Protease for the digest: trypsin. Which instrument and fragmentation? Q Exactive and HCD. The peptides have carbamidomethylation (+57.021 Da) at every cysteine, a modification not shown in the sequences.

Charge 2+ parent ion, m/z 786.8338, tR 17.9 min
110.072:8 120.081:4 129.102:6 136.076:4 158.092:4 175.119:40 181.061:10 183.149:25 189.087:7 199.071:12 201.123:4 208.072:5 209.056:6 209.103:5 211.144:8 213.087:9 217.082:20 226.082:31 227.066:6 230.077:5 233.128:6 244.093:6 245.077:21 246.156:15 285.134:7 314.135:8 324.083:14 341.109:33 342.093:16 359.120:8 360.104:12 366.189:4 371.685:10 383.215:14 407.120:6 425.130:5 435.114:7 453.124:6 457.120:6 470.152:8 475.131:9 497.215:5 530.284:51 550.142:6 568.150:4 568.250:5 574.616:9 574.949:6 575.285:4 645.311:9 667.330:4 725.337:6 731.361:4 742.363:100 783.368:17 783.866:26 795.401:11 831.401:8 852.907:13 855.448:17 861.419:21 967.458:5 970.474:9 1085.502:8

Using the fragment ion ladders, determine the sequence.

The 2+ precursor ion, m/z 786.8338, has neutral mass 1571.653 Da.

For the y series, read from the C-terminus and start from water plus a proton (19.018):
y1 175.119: +156.101 = R
y2 246.156: +71.037 = A
y3 383.215: +137.059 = H
y4 530.284: +147.069 = F
y5 645.311: +115.027 = D
y6 742.363: +97.052 = P
y7 855.448: +113.085 = L/I
y8 970.474: +115.026 = D
y9 1085.502: +115.028 = D
From the final y ion to the full peptide (MH+): 487.16 = a stretch of undetermined residues

For the b series, read from the N-terminus and start from a proton (1.007):
b2 244.093: +243.086 = a gap that fits D + Q, or E + N, or G + W (order open)
b3 359.120: +115.027 = D

The complement of y 1085.502 lies 129.05 from b 359.120: E

What the steps support is [243.086]DEDDLPDFHAR; they leave the rest open. Leu and Ile weigh the same, so both are written L.

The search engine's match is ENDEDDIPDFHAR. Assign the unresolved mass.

- EN: calculated 243.086, observed 243.086
Its calculated mass is 1571.649 Da, and the precursor gives 1571.653.

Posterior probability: 99%
Explained peaks:
110.07 → Imm-H
120.08 → Imm-F
158.09 → y1-NH3
175.12 → y1
183.15 → internal IP-CO
209.10 → internal HA
211.14 → internal IP
213.09 → internal PD
217.08 → internal DE-CO
226.08 → b2-H2O
227.07 → b2-NH3
230.08 → internal ND
244.09 → b2
245.08 → internal DE
246.16 → y2
285.13 → internal FH
341.11 → b3-H2O
342.09 → b3-NH3
359.12 → b3
360.10 → internal DED
366.19 → y3-NH3
371.69 → y6(2+)
383.22 → y3
470.15 → b4-H2O
475.13 → internal DEDD
497.22 → internal PDFH
530.28 → y4
568.25 → internal PDFHA
645.31 → y5
725.34 → y6-NH3
742.36 → y6
855.45 → y7
970.47 → y8
1085.50 → y9